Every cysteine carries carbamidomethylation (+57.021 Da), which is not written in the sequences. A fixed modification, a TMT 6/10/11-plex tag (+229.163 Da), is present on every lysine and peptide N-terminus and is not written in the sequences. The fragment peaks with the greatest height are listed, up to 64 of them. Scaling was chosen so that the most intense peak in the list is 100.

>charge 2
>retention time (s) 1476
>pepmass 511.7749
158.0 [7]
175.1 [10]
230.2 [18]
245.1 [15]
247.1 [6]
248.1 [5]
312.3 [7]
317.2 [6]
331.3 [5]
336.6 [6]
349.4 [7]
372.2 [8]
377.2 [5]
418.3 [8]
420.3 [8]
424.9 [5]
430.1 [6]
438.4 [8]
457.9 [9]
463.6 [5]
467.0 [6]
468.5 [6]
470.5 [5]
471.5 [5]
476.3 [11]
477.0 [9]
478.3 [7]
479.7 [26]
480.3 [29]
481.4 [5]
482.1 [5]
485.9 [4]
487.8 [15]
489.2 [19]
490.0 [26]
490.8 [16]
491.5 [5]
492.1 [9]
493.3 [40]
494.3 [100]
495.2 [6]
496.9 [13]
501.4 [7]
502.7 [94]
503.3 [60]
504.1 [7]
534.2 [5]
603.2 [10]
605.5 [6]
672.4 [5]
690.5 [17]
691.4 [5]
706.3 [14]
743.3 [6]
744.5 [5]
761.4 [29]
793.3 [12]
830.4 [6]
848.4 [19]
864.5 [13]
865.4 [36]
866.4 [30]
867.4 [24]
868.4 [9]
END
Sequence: STANSASR [99%]
Modified residues: only the fixed ones
Elemental formula: C37[13C]4H72N13[15N]O16
Theoretical neutral mass: 1021.5355 Da
Share of listed intensity explained: 30%
Backbone bonds with an ion: 7 of 7
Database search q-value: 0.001
Taxon: Homo sapiens
Observed mass: 1021.535 Da
Residues whose order the peaks leave open: none
Annotated peaks: 175.1: y1 +R; 420.3: y4 +SAS; 534.2: y5 +N; 706.3: y7 +TA; 317.2: b1 +S; 418.3: b2 +T; 489.2: b3 +A; 603.2: b4 +N; 690.5: b5 +S; 761.4: b6 +A; 848.4: b7 +S; 158.0: y1-NH3; 245.1: y2-NH3; 672.4: b5-H2O; 743.3: b6-H2O; 830.4: b7-H2O; 502.7: p-H2O++; 691.4: b5 isotope

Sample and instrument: The sample comes from Homo sapiens. The study used BioID2 proximity labeling in intact cells to find proteins that selectively interact with the GTP-bound (active) form of Gαi1. Biotinylated proteins from cells expressing BioID2-tagged Gαi1 constructs, including a constitutively active mutant, were compared by TMT 10-plex quantitative proteomics. All conditions are multiplexed in one pooled, fractionated sample. Proteins were digested with trypsin. The peptide ions were fragmented by CID; the mass spectrometer was Orbitrap Fusion. MS2 resolution: low (0.5 m/z tolerance).